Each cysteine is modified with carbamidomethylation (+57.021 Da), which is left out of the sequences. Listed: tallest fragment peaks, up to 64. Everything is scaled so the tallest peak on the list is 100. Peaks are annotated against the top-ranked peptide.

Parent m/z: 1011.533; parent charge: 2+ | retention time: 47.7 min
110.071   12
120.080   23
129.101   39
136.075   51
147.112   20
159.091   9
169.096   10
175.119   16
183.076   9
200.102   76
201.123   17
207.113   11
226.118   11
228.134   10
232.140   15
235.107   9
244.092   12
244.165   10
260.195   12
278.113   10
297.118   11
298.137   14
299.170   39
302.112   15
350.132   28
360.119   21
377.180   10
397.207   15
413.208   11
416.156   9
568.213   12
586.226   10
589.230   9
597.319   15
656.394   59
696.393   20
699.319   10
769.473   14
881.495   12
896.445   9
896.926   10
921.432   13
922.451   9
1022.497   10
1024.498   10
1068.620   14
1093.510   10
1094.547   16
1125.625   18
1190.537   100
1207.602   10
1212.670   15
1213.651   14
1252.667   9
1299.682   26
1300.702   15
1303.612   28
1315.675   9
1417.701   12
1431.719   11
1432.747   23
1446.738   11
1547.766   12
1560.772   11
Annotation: y1 (147.112) | y2 (260.195) | y6 (656.394) | y7 (769.473) | y10 (1068.620) | y11 (1125.625) | y12 (1212.670) | y13 (1299.682) | y14 (1446.738) | b2 (200.102) | b3 (299.170) | y1-H2O (129.101) | b2-NH3 (183.076) | int GPA (226.118) | int PAE (298.137) | int VYN (377.180) | int PAEV (397.207) | F immonium (120.080) | Y immonium (136.075)
Peptide call: AQVYNFSSGPAMLPAEVLK
Conf.: probable, 90%
Mods: none
Monoisotopic mass: 2021.0292 Da
Explained intensity: 42%
Bonds covered: 11 of 18
Measured neutral mass: 2021.051 Da
Stretches of unproven order: A1-Q2, Y4-N5, P10-M12, P14-V17

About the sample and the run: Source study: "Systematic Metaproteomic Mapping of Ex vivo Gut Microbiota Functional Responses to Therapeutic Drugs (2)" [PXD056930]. Conditions of this sample: organism: human gut metagenome; material: feces (ex vivo cultured gut microbiota). The peptides result from digestion with trypsin. The spectra come from Orbitrap Exploris 480, and fragmentation was by HCD.